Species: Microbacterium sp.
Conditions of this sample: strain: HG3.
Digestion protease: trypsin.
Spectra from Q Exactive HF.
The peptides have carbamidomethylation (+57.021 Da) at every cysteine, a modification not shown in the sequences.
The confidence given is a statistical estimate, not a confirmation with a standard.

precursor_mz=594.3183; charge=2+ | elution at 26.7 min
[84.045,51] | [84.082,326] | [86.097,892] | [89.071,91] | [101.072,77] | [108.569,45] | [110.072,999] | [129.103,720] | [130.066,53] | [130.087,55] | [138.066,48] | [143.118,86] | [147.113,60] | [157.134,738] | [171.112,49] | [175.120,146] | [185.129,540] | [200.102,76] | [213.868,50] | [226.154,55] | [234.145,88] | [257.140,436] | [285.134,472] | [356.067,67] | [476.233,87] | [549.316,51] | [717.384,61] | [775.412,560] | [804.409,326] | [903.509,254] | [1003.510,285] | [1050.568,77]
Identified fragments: y(1) 175.120; y(4) 549.316; y(6) 775.412; y(7) 903.509; y(8) 1050.568; b(2) 285.134; a(2) 257.140; internal KP 226.154; Imm-E-H2O 84.045; Imm-K-NH3 84.082; Imm-L/I 86.097; Imm-H 110.072
Possible sequences: {"HFKPEFLNR": "99%"}
PTMs: none
Molecular formula: C56H82N16O13
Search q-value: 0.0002
Order not fixed by the main ion series: P4-E5, F6-N8